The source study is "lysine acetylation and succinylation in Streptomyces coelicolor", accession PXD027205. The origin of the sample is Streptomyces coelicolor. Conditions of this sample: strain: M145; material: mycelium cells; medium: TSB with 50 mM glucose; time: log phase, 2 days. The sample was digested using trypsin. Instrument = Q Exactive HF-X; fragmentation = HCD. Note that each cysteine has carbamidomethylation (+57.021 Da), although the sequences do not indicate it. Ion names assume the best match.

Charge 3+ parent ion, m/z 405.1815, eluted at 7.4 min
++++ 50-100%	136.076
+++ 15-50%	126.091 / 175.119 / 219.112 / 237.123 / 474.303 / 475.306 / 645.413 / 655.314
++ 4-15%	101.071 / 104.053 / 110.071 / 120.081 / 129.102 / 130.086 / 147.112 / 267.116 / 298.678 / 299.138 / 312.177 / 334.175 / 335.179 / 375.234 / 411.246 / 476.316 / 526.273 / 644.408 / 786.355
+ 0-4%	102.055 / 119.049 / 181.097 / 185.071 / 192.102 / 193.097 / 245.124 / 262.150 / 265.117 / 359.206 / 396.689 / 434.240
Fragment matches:
102.055: imm E
104.053: imm M
110.071: imm H
136.076: imm Y
175.119: y1
237.123: a2
265.117: b2
312.177: y2
411.246: y3
526.273: y4
655.314: y5
786.355: y6
ID: TYYMEDVHR
Estimated probability: 99%
Modifications: none
Molecular formula: C53H76N14O17S
Precursor mass error: -0.6 ppm
Matched intensity: 48%
Bonds covered: 7 of 8
Protein's organism: Streptomyces coelicolor